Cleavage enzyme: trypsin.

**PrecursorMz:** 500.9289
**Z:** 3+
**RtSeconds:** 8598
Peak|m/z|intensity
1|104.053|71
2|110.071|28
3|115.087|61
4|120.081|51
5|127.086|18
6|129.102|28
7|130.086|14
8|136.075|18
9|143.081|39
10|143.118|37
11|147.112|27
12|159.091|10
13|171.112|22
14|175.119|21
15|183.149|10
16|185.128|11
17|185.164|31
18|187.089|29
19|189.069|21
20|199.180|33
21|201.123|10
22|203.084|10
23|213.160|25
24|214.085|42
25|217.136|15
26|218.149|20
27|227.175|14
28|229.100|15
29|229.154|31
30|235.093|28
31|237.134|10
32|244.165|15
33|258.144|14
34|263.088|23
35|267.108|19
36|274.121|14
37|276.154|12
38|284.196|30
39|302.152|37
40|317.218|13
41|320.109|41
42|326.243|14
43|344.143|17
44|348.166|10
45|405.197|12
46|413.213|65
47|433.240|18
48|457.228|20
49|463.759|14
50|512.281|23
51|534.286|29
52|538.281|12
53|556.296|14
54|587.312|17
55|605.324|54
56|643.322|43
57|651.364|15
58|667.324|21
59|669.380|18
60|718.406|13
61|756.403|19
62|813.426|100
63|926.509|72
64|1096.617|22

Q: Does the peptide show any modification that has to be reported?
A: No, nothing to report.

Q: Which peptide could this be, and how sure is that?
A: AAMMGLLGLMIHDK
Assignment confidence: high

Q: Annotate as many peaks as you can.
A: y7+ = 813.426, y8+ = 926.509, immonium M = 104.053, a2+ = 115.087, y11-H2O++ = 605.324, y5+ = 643.322, internal-MMG = 320.109, b2+ = 143.081, internal-MGL = 302.152, internal-GLL = 284.196, immonium H = 110.071, y1-H2O+ = 129.102, y1+ = 147.112, y4+ = 512.281, y10+ = 1096.617, y6+ = 756.403, y1-NH3+ = 130.086, y8++ = 463.759, b3+ = 274.121

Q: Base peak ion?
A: The ion observed at m/z 813.426 is y7+. It represents the last 7 residues (GLMIHDK), charge 1+.